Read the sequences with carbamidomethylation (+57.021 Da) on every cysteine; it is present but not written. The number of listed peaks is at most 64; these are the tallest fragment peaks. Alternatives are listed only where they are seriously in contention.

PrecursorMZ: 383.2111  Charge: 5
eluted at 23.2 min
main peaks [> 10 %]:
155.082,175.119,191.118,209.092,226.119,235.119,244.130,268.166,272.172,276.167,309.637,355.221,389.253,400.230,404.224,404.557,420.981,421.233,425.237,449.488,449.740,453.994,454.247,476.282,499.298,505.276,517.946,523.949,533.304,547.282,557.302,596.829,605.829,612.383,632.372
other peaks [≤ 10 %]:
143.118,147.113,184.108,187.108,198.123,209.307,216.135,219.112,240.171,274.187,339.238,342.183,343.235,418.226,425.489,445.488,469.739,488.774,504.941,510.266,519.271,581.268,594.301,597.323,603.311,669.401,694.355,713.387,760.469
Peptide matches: {"VDKGSSKPHTDKVGSITR": 0.99}
Calculated monoisotopic mass: 1911.0174 Da
Bond coverage: 14 of 17
Observed mass: 1911.019 Da
Fragment ions:
m/z 175.119: y1
m/z 187.108: a2
m/z 244.130: b5++
m/z 276.167: y2
m/z 389.253: y3
m/z 404.224: y11+++
m/z 404.557: y11+++ isotope
m/z 476.282: y4
m/z 488.774: y9++
m/z 504.941: y14+++
m/z 510.266: b10-H2O++
m/z 519.271: b10++
m/z 523.949: y15+++
m/z 533.304: y5
m/z 557.302: y10++
m/z 596.829: y11-H2O++
m/z 597.323: y11-NH3++
m/z 605.829: y11++
m/z 632.372: y6
m/z 713.387: y13++
m/z 760.469: y7

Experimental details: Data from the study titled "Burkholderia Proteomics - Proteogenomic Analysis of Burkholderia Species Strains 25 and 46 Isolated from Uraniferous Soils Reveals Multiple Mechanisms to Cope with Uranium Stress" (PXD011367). The sample was prepared from Burkholderia sp. H5.7(2011). Recorded for this sample: strain: SRS-46; genome: SAMN08567954; material: cells; treatment: untreated (no uranium); dose: 0 µM uranium; time: 1 day; medium: 4 M medium with 0.04% yeast extract. Proteins were cut into peptides with trypsin. What were the spectra measured on? Q Exactive.